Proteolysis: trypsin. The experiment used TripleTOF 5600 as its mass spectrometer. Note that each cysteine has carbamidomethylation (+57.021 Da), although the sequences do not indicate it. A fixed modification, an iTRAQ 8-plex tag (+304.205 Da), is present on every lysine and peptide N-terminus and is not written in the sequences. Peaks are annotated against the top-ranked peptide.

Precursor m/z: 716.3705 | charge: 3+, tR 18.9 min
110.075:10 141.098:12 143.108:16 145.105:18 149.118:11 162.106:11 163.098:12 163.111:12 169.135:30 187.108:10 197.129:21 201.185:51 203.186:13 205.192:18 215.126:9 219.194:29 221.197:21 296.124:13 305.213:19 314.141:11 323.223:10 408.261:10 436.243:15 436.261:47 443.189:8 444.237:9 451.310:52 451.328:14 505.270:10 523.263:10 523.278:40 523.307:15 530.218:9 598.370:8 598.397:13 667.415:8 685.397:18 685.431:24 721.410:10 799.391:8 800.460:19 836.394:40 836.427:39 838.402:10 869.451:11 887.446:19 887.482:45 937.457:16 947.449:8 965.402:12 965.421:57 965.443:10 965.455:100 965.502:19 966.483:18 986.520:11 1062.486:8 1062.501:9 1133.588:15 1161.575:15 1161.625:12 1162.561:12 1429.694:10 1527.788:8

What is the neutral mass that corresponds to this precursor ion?
2146.090 Da, i.e. (m/z − 1.00728) × 3.

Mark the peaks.
* 305.213 = intact tag
* 408.261 = a1
* 436.261 = b1
* 444.237 = y5^2
* 451.310 = y1
* 505.270 = b2-H2O
* 523.278 = b2
* 598.397 = y2
* 667.415 = y3-H2O
* 685.431 = y3
* 800.460 = y4
* 836.427 = b5
* 869.451 = y5-H2O
* 887.482 = y5
* 937.457 = a6
* 947.449 = b6-H2O
* 965.455 = b6
* 1062.501 = b7
* 1133.588 = a8
* 1161.575 = b8
* 1527.788 = y11

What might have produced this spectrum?
MSPTDEPVVSN[+0.9840]SFK
Est. probability: 99%
Alternative assignments: none

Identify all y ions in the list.
y1, y2, y3, y4, y5 and y11.

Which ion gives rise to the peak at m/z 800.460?
m/z 800.460 is due to y4, that is, the last 4 residues (NSFK), charge 1+.

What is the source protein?
CRAL-TRIO domain-containing protein (Ahy_B03g067310, A0A445A6E5), residues 442 to 455 (not unique: other genes encoding it, 1).

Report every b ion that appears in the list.
b1, b2, b5, b6, b7 and b8.